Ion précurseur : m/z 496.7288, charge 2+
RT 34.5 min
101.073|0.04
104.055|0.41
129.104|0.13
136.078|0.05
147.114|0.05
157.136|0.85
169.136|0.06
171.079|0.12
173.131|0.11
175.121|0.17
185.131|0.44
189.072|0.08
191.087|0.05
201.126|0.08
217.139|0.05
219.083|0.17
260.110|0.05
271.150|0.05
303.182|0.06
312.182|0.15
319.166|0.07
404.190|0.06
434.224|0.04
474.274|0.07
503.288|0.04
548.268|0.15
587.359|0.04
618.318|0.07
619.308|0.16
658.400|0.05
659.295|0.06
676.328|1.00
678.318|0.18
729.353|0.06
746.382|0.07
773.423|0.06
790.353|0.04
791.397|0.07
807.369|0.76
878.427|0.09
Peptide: DMQDALGDK
Reliability: fairly confident, 90%
Elemental formula: C39H65N11O17S
Theoretical neutral mass: 991.4281 Da
Mass error: +15.1 ppm
Share of listed intensity explained: 18%
Bond coverage: 5 of 8
Residues the ladder does not order: D1-M2, A5-L6, G7-D8
Fragment assignments: 101.073 imm. Q; 104.055 imm. M; 129.104 y1-H2O; 147.114 y1; 219.083 a2; 319.166 y3; 503.288 y5; 618.318 y6; 729.353 y7-NH3; 746.382 y7

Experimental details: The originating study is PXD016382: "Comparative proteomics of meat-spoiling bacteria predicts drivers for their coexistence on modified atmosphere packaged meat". Recorded for this sample: material: bacterial cells; medium: meat simulation medium; time: exponential growth phase. Peptides were produced with trypsin as the protease. Fragmentation by HCD; spectra measured on Q Exactive HF-X.